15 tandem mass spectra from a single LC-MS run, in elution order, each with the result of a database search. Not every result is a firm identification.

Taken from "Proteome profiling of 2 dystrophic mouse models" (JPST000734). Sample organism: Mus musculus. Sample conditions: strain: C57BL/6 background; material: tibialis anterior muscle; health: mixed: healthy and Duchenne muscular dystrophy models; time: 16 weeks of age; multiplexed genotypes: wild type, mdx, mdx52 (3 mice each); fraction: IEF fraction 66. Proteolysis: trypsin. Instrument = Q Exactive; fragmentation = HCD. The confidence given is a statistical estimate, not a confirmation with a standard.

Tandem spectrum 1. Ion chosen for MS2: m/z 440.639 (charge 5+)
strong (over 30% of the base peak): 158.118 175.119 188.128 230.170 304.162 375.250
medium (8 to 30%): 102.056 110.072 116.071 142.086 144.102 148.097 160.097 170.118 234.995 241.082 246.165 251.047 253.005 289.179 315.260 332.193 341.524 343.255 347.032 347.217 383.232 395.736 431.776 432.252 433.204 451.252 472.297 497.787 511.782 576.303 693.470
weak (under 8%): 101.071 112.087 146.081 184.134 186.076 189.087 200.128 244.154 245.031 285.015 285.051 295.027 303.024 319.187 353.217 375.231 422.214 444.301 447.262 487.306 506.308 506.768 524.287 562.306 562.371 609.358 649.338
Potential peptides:
* [TMT6plex]-LEHRQEEEQK[TMT6plex]EER selected as M+1, firm
Mods: a TMT 6/10/11-plex tag on the N-terminus and a TMT 6/10/11-plex tag on K10; Calculated monoisotopic mass: 2197.1493 Da
Labelled peaks: {"230.170": "cleaved tag", "175.119": "y1", "304.162": "y2", "102.056": "imm E", "110.072": "imm H", "343.255": "b1", "472.297": "b2", "511.782": "b6++", "383.232": "b4++", "395.736": "y4++", "451.252": "y5-NH3++", "576.303": "b7++", "341.524": "b6+++", "315.260": "a1", "433.204": "y3", "524.287": "y6++", "112.087": "imm R-NH3", "609.358": "b3", "447.262": "b5++", "101.071": "imm Q", "444.301": "a2"}

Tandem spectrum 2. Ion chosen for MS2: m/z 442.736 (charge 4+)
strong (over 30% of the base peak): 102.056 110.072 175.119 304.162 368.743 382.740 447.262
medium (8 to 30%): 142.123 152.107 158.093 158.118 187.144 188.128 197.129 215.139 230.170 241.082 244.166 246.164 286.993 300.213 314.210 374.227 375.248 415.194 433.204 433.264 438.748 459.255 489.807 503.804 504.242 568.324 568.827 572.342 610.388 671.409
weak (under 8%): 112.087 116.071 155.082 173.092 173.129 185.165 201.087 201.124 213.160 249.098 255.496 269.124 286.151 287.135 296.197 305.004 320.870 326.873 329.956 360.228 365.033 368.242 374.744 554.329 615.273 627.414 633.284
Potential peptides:
* [TMT6plex]-R[Methyl]VQHELEEAEER, good
Mods: a TMT 6/10/11-plex tag on the N-terminus and methylation on R1; Calculated monoisotopic mass: 1766.9114 Da
Labelled peaks: {"447.262": "b5++", "382.740": "b4++", "304.162": "y2", "175.119": "y1", "102.056": "imm E", "110.072": "imm H", "504.242": "y4", "610.388": "b3-NH3", "433.204": "y3", "503.804": "b6++", "158.093": "y1-NH3", "374.227": "b4-NH3++", "568.827": "b7++ iso1", "568.324": "b7++", "230.170": "cleaved tag", "314.210": "b3++", "438.748": "b5-NH3++", "415.194": "y3-H2O", "633.284": "y5", "627.414": "b3", "287.135": "y2-NH3", "201.087": "internal EA", "173.092": "internal EA-CO", "615.273": "y5-H2O", "286.151": "y2-H2O", "112.087": "imm R-NH3", "255.496": "b4+++"}

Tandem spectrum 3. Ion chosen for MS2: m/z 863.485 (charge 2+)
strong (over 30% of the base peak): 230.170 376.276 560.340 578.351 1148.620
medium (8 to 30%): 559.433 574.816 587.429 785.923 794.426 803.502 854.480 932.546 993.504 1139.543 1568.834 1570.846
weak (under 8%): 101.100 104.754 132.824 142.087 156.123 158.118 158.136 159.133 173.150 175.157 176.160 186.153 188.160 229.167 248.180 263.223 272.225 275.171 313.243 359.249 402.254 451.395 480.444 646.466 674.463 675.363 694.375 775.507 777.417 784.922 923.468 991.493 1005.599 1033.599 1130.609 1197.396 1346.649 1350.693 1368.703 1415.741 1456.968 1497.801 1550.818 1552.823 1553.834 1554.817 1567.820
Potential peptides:
* [TMT6plex]-K[TMT6plex]SEETDW[Oxidation]K[TMT6plex], good
Mods: a TMT 6/10/11-plex tag on the N-terminus, a TMT 6/10/11-plex tag on K1, oxidation on W7 and a TMT 6/10/11-plex tag on K8; Calculated monoisotopic mass: 1724.9554 Da
Labelled peaks: {"230.170": "cleaved tag", "560.340": "y2-H2O", "578.351": "y2", "1148.620": "b6", "376.276": "y1", "587.429": "b1", "574.816": "b6++", "559.433": "a1", "932.546": "b4", "854.480": "parent-H2O++", "1139.543": "y7", "803.502": "b3", "794.426": "y4", "674.463": "b2", "775.507": "a3", "1130.609": "b6-H2O", "1033.599": "b5", "923.468": "y5", "359.249": "y1-NH3", "646.466": "a2", "1350.693": "b7", "1005.599": "a5", "675.363": "y3-H2O"}

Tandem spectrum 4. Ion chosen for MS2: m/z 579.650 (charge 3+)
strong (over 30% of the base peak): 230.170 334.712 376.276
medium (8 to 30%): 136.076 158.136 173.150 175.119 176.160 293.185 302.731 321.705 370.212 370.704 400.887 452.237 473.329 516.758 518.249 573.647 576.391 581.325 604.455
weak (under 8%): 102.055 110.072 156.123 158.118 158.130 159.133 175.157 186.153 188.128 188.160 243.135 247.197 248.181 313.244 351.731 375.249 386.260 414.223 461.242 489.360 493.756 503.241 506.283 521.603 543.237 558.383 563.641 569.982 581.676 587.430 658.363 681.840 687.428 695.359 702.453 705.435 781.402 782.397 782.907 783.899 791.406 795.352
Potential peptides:
* [TMT6plex]-K[TMT6plex]DYEESIK[TMT6plex] + a calcium ion in place of two protons (+37.947 Da) (site open), good
Labelled peaks: {"230.170": "cleaved tag", "376.276": "y1", "576.391": "y3", "516.758": "b4++", "518.249": "y6++", "136.076": "imm Y", "573.647": "parent-H2O+++", "702.453": "b2", "489.360": "y2", "102.055": "imm E", "687.428": "y4-H2O", "351.731": "b2++", "705.435": "y4", "558.383": "y3-H2O", "587.430": "b1"}

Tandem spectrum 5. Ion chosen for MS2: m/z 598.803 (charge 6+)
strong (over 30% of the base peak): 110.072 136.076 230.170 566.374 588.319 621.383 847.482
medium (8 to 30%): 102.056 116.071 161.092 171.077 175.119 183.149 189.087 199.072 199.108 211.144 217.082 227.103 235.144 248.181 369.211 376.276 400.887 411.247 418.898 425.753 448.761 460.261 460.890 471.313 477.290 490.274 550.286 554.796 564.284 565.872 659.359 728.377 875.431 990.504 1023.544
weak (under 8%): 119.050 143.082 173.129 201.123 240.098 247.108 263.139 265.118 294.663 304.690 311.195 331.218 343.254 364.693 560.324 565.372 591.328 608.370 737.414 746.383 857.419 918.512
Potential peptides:
* [TMT6plex]-TEQASEYVTSSEPIVHREEEHAPEPIVHR selected as M+2, good
Mods: a TMT 6/10/11-plex tag on the N-terminus; Calculated monoisotopic mass: 3584.7698 Da
Labelled peaks: {"136.076": "imm Y", "621.383": "y5", "110.072": "imm H", "847.482": "y7", "588.319": "b3", "230.170": "cleaved tag", "175.119": "y1", "235.144": "internal YV-CO", "460.261": "b2", "659.359": "b4", "875.431": "b6", "183.149": "internal PI-CO", "102.056": "imm E", "189.087": "internal TS", "411.247": "y3", "199.072": "internal SE-H2O", "217.082": "internal SE", "227.103": "internal EP", "171.077": "internal TS-H2O", "211.144": "internal PI", "199.108": "internal EP-CO", "728.377": "b5-H2O", "161.092": "internal TS-CO", "331.218": "b1", "311.195": "y5++", "173.129": "internal VT-CO", "746.383": "b5", "560.324": "a3", "857.419": "b6-H2O", "263.139": "internal YV", "201.123": "internal VT", "918.512": "y8"}

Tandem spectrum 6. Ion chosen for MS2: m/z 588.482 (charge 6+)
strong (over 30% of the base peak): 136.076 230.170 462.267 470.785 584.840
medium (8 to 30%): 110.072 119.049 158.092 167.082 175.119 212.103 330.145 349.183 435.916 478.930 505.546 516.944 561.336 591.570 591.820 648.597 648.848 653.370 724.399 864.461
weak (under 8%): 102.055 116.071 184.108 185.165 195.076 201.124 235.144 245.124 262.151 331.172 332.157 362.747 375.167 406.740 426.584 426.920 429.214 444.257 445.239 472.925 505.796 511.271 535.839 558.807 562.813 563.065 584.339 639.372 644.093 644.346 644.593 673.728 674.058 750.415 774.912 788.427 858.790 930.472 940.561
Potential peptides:
* [TMT6plex]-HK[TMT6plex]TDLN[Deamidated]HENLK[TMT6plex]GGDDLDPNYVLSSR, good
Mods: a TMT 6/10/11-plex tag on the N-terminus, a TMT 6/10/11-plex tag on K2, deamidation on N6 and a TMT 6/10/11-plex tag on K11; Calculated monoisotopic mass: 3524.8468 Da
Labelled peaks: {"136.076": "imm Y", "462.267": "y4", "584.840": "b6++", "470.785": "b4++", "230.170": "cleaved tag", "349.183": "y3", "561.336": "y5", "212.103": "internal PN", "110.072": "imm H", "175.119": "y1", "516.944": "b9+++", "653.370": "b7++", "478.930": "b8+++", "158.092": "y1-NH3", "724.399": "y6", "435.916": "b7+++", "864.461": "b17+++", "245.124": "y2-NH3", "444.257": "y4-H2O", "332.157": "y3-NH3", "674.058": "b11+++ iso1", "262.151": "y2", "184.108": "internal PN-CO", "774.912": "b9++", "445.239": "y4-NH3", "788.427": "b15+++", "362.747": "b2++", "102.055": "imm E", "940.561": "b4", "673.728": "b11+++", "201.124": "internal LS", "375.167": "internal PNY", "331.172": "y3-H2O"}

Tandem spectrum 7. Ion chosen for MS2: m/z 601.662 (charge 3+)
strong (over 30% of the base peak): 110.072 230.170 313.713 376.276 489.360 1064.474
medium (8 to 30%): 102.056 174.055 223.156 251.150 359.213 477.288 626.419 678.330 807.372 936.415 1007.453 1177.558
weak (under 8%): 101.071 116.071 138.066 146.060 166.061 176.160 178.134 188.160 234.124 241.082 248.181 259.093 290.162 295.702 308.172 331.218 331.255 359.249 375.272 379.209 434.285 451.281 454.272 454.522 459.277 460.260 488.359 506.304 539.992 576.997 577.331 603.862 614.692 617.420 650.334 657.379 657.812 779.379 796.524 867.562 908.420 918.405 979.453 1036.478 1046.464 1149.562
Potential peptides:
* [TMT6plex]-ETW[Dioxidation]EEAGLHLK[TMT6plex], good
Mods: a TMT 6/10/11-plex tag on the N-terminus, dioxidation on W3 and a TMT 6/10/11-plex tag on K11; Calculated monoisotopic mass: 1801.9616 Da
Labelled peaks: {"489.360": "y2", "376.276": "y1", "110.072": "imm H", "230.170": "cleaved tag", "1064.474": "b7", "313.713": "y3++", "626.419": "y3", "936.415": "b5", "807.372": "b4", "251.150": "internal LH", "678.330": "b3", "223.156": "internal LH-CO", "359.213": "b1", "1007.453": "b6", "102.056": "imm E", "1177.558": "b8", "779.379": "a4", "460.260": "b2", "908.420": "a5", "241.082": "internal EE-H2O", "796.524": "y5", "1149.562": "a8", "308.172": "internal GLH", "331.218": "a1", "650.334": "a3", "434.285": "y6++", "259.093": "internal EE", "359.249": "y1-NH3", "867.562": "y6", "1046.464": "b7-H2O", "979.453": "a6", "379.209": "internal AGLH", "918.405": "b5-H2O", "657.812": "b9++", "1036.478": "a7"}

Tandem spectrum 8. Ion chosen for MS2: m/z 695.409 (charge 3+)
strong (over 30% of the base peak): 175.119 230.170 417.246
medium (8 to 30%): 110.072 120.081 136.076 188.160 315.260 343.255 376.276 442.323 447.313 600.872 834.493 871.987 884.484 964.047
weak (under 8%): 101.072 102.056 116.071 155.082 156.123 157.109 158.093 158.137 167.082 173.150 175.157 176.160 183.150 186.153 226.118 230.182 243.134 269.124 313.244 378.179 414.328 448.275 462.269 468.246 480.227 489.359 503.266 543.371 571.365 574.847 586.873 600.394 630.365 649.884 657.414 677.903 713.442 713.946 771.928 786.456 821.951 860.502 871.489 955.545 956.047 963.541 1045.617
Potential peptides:
* [TMT6plex]-IVTGGEGK[TMT6plex]PGVVDLER, firm
Mods: a TMT 6/10/11-plex tag on the N-terminus and a TMT 6/10/11-plex tag on K8; Calculated monoisotopic mass: 2083.2043 Da
Labelled peaks: {"230.170": "cleaved tag", "175.119": "y1", "417.246": "y3", "343.255": "b1", "884.484": "y8", "442.323": "b2", "315.260": "a1", "834.493": "b13++", "600.872": "b8++", "649.884": "y10++", "786.456": "b6", "158.093": "y1-NH3", "543.371": "b3", "102.056": "imm E", "677.903": "b10++", "821.951": "y14++", "600.394": "b4", "871.489": "y15++", "657.414": "b5", "468.246": "internal PGVVD", "157.109": "y1-H2O", "414.328": "a2"}

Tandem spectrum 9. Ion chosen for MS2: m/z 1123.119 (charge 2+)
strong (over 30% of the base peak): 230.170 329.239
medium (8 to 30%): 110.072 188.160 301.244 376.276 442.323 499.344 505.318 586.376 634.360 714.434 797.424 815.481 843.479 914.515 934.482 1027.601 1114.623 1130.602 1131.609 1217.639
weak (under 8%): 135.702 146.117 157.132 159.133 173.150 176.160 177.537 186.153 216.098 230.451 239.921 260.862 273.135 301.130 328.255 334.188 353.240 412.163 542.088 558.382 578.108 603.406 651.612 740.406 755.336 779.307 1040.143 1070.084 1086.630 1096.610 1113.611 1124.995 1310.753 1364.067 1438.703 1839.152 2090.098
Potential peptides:
* [TMT6plex]-VLGSQEALSPVHYEEK[TMT6plex] selected as M+1, firm
Mods: a TMT 6/10/11-plex tag on the N-terminus and a TMT 6/10/11-plex tag on K16; Calculated monoisotopic mass: 2243.2203 Da
Labelled peaks: {"230.170": "cleaved tag", "329.239": "b1", "301.244": "a1", "914.515": "b7", "934.482": "y5", "376.276": "y1", "843.479": "b6", "505.318": "y2", "797.424": "y4", "110.072": "imm H", "442.323": "b2", "634.360": "y3", "1027.601": "b8", "1131.609": "y7 iso1", "499.344": "b3", "1130.602": "y7", "815.481": "a6", "714.434": "b5", "1114.623": "b9", "586.376": "b4", "1217.639": "y8", "558.382": "a4", "1310.753": "b11", "1096.610": "b9-H2O", "1086.630": "a9", "1113.611": "parent-H2O++", "755.336": "internal PVHYEE", "301.130": "internal HY", "334.188": "internal PVH", "273.135": "internal HY-CO", "216.098": "internal SQ"}

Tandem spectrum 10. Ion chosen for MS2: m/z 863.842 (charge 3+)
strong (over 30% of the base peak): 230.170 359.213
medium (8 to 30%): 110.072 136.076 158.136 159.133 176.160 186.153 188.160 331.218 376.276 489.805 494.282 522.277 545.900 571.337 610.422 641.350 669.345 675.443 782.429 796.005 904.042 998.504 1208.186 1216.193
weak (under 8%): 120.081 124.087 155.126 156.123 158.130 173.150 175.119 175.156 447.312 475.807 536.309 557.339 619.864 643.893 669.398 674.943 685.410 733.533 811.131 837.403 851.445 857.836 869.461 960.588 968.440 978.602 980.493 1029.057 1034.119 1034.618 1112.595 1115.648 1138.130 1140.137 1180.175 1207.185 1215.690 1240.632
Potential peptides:
* [TMT6plex]-EYFLSEIEEEK[TMT6plex]K[TMT6plex]K[TMT6plex] selected as M+1, firm
Mods: a TMT 6/10/11-plex tag on the N-terminus, a TMT 6/10/11-plex tag on K11, a TMT 6/10/11-plex tag on K12 and a TMT 6/10/11-plex tag on K13; Calculated monoisotopic mass: 2587.4920 Da
Labelled peaks: {"230.170": "cleaved tag", "359.213": "b1", "522.277": "b2", "376.276": "y1", "669.345": "b3", "331.218": "a1", "998.504": "b6", "782.429": "b4", "136.076": "imm Y", "545.900": "y3++", "610.422": "y4++", "641.350": "a3", "675.443": "y5++ iso1", "796.005": "y7++", "904.042": "y9++", "494.282": "a2", "1034.618": "y11++ iso1", "733.533": "y2", "674.943": "y5++", "869.461": "b5", "857.836": "parent-NH3+++", "1115.648": "y12++", "960.588": "y10++", "1034.119": "y11++", "1240.632": "b8", "980.493": "b6-H2O", "851.445": "b5-H2O", "120.081": "imm F"}

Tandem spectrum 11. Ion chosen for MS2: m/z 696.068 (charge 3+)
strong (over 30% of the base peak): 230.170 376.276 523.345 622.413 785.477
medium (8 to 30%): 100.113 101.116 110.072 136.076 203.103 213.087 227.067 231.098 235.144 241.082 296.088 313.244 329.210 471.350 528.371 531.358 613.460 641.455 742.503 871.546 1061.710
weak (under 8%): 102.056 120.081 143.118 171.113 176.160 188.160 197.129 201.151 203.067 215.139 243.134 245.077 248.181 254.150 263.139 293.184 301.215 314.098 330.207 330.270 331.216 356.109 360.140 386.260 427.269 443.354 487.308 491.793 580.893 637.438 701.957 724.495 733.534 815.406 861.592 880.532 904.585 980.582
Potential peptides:
* K[TMT6plex]LGLTEEDSVYVFK[TMT6plex], firm
Mods: a TMT 6/10/11-plex tag on K1 and a TMT 6/10/11-plex tag on K14; Calculated monoisotopic mass: 2085.1764 Da
Labelled peaks: {"230.170": "cleaved tag", "523.345": "y2", "376.276": "y1", "622.413": "y3", "785.477": "y4", "136.076": "imm Y", "641.455": "b4", "231.098": "internal TE", "235.144": "internal VY-CO", "528.371": "b3", "613.460": "a4", "471.350": "b2", "871.546": "b6", "227.067": "internal ED-H2O", "742.503": "b5", "203.103": "internal TE-CO", "213.087": "internal TE-H2O", "427.269": "b6-H2O++", "102.056": "imm E", "143.118": "internal LG-CO", "197.129": "internal LT-H2O", "491.793": "b7-H2O++", "245.077": "internal ED", "360.140": "internal TEE", "120.081": "imm F", "263.139": "internal VY", "443.354": "a2", "215.139": "internal LT", "724.495": "b5-H2O", "203.067": "internal DS", "330.270": "a1", "171.113": "internal LG"}

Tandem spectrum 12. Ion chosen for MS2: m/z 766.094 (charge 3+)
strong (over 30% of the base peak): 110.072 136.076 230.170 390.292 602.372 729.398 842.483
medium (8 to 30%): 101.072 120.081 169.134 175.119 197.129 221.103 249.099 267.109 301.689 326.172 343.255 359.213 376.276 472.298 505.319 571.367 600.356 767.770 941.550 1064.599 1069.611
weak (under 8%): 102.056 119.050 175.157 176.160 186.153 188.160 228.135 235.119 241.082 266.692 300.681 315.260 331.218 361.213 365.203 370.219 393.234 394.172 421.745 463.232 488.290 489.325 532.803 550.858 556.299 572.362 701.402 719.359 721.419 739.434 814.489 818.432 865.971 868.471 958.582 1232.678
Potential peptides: none found

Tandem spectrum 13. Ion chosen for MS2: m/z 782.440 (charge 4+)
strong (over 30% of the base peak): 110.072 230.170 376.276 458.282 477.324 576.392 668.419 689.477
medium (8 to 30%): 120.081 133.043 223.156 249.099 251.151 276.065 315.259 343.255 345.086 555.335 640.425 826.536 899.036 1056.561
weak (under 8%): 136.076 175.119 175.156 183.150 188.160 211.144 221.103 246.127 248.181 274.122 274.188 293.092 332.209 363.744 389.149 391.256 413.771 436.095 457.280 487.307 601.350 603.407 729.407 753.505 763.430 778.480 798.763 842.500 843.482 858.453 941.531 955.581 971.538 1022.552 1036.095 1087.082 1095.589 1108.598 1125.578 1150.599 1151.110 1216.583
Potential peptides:
* [TMT6plex]-LDPILC[Carbamidomethyl]DC[Carbamidomethyl]ILEK[TMT6plex]NEQHLVTK[TMT6plex] selected as M+1, firm
Mods: a TMT 6/10/11-plex tag on the N-terminus, carbamidomethylation on C6, carbamidomethylation on C8, a TMT 6/10/11-plex tag on K12 and a TMT 6/10/11-plex tag on K20; Calculated monoisotopic mass: 3124.7233 Da
Labelled peaks: {"458.282": "b2", "576.392": "y3", "230.170": "cleaved tag", "477.324": "y2", "668.419": "b4", "110.072": "imm H", "376.276": "y1", "689.477": "y4", "555.335": "b3", "133.043": "imm C(cam)", "1056.561": "b7", "343.255": "b1", "276.065": "internal C[Carbamidomethyl]D", "640.425": "a4", "826.536": "y5", "315.259": "a1", "251.151": "internal HL", "899.036": "y11++", "223.156": "internal HL-CO", "1151.110": "b15++ iso1", "274.122": "internal LC[Carbamidomethyl]", "842.500": "y10++", "183.150": "internal PI-CO", "389.149": "internal LC[Carbamidomethyl]D", "487.307": "internal EK[TMT6plex]", "436.095": "internal C[Carbamidomethyl]DC[Carbamidomethyl]", "941.531": "b6", "729.407": "internal K[TMT6plex]NEQ", "211.144": "internal PI", "1216.583": "b8", "246.127": "internal LC[Carbamidomethyl]-CO", "413.771": "y5++", "955.581": "y12++", "1150.599": "b15++", "601.350": "internal EK[TMT6plex]N"}

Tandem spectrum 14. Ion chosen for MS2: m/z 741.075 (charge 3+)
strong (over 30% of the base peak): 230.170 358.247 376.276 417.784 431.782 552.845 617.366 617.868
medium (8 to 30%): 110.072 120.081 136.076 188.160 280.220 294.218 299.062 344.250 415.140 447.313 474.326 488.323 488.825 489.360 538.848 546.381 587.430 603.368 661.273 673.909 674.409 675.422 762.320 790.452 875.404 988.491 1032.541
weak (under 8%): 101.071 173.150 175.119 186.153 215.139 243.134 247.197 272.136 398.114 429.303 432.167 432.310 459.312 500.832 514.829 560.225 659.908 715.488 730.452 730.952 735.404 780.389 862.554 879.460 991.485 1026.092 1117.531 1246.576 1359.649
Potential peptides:
* [TMT6plex]-K[TMT6plex]QFLEELLTTQC[Carbamidomethyl]D[Dehydrated]R, good
Mods: a TMT 6/10/11-plex tag on the N-terminus, a TMT 6/10/11-plex tag on K1, carbamidomethylation on C12 and dehydration on D13; Calculated monoisotopic mass: 2220.1978 Da
Labelled peaks: {"230.170": "cleaved tag", "617.868": "b6++ iso1", "617.366": "b6++", "552.845": "b5++", "358.247": "b2++", "431.782": "b3++", "120.081": "imm F", "762.320": "y6", "674.409": "b7++ iso1", "673.909": "b7++", "875.404": "y7", "488.825": "b4++ iso1", "488.323": "b4++", "294.218": "b1++", "988.491": "y8", "415.140": "y3-NH3", "587.430": "b1", "661.273": "y5", "101.071": "imm Q", "175.119": "y1", "730.952": "b8++ iso1", "1246.576": "y10", "1359.649": "y11", "1117.531": "y9", "560.225": "y4", "862.554": "b3", "272.136": "y2", "432.167": "y3", "730.452": "b8++", "735.404": "parent-NH3+++", "715.488": "b2"}

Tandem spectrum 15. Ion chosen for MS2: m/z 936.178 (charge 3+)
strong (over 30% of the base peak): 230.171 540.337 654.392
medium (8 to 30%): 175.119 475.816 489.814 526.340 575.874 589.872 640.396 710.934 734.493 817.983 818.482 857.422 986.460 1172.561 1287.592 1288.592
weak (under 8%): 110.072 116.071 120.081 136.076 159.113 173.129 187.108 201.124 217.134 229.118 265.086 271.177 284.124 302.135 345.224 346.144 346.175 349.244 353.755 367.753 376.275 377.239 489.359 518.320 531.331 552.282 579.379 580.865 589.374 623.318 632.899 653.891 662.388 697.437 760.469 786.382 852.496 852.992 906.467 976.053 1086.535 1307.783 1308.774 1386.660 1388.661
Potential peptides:
* [TMT6plex]-FK[TMT6plex]PFTVEIVDSVEAYATM[Dioxidation]LR, good
Mods: a TMT 6/10/11-plex tag on the N-terminus, a TMT 6/10/11-plex tag on K2 and dioxidation on M18; Calculated monoisotopic mass: 2805.5028 Da
Labelled peaks: {"654.392": "b7++", "230.171": "cleaved tag", "540.337": "b5++", "589.872": "b6++", "710.934": "b8++", "857.422": "y7", "175.119": "y1", "1172.561": "y10", "489.814": "b4++", "986.460": "y8", "818.482": "b10++ iso1", "1288.592": "y11 iso1", "817.983": "b10++", "1287.592": "y11", "734.493": "b2", "786.382": "y6", "623.318": "y5", "531.331": "b5-H2O++", "367.753": "b2++", "377.239": "b1", "120.081": "imm F", "136.076": "imm Y", "852.992": "b11-NH3++", "349.244": "a1", "552.282": "y4", "229.118": "internal VE", "201.124": "internal TV", "284.124": "internal VDS-H2O", "580.865": "b6-H2O++", "173.129": "internal TV-CO", "1386.660": "y12", "852.496": "b11-H2O++", "159.113": "internal SV-CO", "302.135": "internal VDS", "346.175": "internal PFT", "187.108": "internal SV", "760.469": "b9++", "271.177": "y2-NH3", "1307.783": "b7", "265.086": "internal TM[Dioxidation]"}